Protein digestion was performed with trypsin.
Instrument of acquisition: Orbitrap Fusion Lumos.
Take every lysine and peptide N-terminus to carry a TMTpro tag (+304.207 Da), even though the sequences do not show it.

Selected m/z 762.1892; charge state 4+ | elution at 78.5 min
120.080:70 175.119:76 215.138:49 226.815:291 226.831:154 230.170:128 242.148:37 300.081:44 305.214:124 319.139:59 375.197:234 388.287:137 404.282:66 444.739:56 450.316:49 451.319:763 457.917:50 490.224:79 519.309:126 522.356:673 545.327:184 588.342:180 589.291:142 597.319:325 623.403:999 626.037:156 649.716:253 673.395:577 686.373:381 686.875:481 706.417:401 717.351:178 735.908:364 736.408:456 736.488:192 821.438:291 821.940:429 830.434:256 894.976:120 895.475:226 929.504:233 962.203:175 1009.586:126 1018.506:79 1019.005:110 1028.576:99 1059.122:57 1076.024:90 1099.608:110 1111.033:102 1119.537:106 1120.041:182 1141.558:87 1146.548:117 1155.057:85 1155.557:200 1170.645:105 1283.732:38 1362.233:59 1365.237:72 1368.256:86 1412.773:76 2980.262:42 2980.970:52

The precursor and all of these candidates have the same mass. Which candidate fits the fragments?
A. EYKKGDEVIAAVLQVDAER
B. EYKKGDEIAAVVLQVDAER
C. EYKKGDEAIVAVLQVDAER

B
b and y ions that find a matching peak: 14 for A, 21 for B and 16 for C.

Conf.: 0.99
Ions assigned:
m/z 673.395: b10(3+)
m/z 706.417: b11(3+)
m/z 597.319: b2
m/z 830.434: y7
m/z 649.716: b9(3+)
m/z 375.197: y3
m/z 929.504: y8
m/z 545.327: b6(3+)
m/z 588.342: b7(3+)
m/z 717.351: y6
m/z 626.037: b8(3+)
m/z 589.291: y5
m/z 1009.586: b10(2+)
m/z 305.214: whole tag
m/z 1099.608: y10
m/z 1170.645: y11
m/z 1028.576: y9
m/z 490.224: y4
m/z 1412.773: y13
m/z 175.119: y1
m/z 1059.122: b11(2+)
m/z 1283.732: y12
m/z 242.148: int AAV